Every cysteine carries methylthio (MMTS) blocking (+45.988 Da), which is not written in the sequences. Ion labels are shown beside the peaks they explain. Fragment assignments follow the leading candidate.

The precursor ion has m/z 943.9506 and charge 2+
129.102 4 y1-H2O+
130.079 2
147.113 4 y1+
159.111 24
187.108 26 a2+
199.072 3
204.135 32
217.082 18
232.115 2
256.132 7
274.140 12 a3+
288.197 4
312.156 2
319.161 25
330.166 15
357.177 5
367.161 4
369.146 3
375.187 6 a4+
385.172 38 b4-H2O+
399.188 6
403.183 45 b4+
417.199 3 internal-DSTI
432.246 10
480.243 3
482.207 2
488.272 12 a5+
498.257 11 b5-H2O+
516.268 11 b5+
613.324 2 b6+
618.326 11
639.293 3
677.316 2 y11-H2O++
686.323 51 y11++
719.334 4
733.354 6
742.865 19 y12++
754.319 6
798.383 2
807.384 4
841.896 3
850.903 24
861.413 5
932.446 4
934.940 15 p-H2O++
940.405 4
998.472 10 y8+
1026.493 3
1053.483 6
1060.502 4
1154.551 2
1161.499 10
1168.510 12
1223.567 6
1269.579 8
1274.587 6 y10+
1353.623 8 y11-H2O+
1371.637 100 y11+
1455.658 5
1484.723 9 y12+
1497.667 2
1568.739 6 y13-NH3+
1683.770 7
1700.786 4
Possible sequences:
- VDSTIPFEFMMLVN(deam)DK [unlikely, 35%]
- VSDTIPFEFMMLVN(deam)DK [unlikely, 15%]
The peaks leave doubt about the order of one residue pair.
Precursor neutral mass: 1885.887 Da

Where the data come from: Cleaved with trypsin. Note that the instrument was LTQ Orbitrap Elite.